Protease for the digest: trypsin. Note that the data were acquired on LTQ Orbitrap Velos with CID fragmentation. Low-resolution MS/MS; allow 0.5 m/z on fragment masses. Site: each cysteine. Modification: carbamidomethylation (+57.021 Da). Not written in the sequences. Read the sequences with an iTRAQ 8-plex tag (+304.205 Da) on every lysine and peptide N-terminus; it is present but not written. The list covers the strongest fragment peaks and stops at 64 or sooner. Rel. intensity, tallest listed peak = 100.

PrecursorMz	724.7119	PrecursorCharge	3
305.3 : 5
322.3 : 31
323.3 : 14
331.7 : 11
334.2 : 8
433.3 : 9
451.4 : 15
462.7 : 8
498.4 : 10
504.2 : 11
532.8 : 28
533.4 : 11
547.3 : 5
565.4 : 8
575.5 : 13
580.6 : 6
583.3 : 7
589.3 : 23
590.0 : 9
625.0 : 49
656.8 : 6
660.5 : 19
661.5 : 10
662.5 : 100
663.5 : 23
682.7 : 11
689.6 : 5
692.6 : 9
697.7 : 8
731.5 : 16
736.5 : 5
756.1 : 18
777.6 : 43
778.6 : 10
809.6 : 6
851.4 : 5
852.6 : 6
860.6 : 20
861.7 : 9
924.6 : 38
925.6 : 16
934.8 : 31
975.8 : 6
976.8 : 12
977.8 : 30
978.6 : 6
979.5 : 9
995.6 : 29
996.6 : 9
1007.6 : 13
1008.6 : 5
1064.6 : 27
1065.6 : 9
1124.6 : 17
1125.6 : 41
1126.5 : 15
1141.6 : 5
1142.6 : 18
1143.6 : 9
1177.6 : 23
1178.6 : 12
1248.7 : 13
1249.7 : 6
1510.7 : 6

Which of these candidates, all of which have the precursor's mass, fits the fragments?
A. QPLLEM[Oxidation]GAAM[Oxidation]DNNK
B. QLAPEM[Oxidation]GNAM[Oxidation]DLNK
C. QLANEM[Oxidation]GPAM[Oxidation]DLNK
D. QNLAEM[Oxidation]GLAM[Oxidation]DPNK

The peptide is QNLAEM[Oxidation]GLAM[Oxidation]DPNK (D). Compare the matched b and y ions: 4 for A, 5 for B, 10 for C and 21 for D.

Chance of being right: 0.99
What each peak is: 331.7 -> y3++, 433.3 -> b1, 451.4 -> y1, 462.7 -> y5++, 498.4 -> y6++, 532.8 -> b7++, 565.4 -> y2, 580.6 -> b8-H2O++, 583.3 -> y8++, 589.3 -> b8++, 625.0 -> b9++, 656.8 -> y9++, 660.5 -> b3, 661.5 -> b3 13C, 662.5 -> y3, 663.5 -> y3 13C, 689.6 -> b10-H2O++, 731.5 -> b4, 756.1 -> b11++, 777.6 -> y4, 778.6 -> y4 13C, 852.6 -> b13-H2O++, 860.6 -> b5, 924.6 -> y5, 925.6 -> y5 13C, 995.6 -> y6, 996.6 -> y6 13C, 1007.6 -> b6, 1008.6 -> b6 13C, 1064.6 -> b7, 1065.6 -> b7 13C, 1177.6 -> b8, 1178.6 -> b8 13C, 1248.7 -> b9, 1249.7 -> b9 13C, 1510.7 -> b11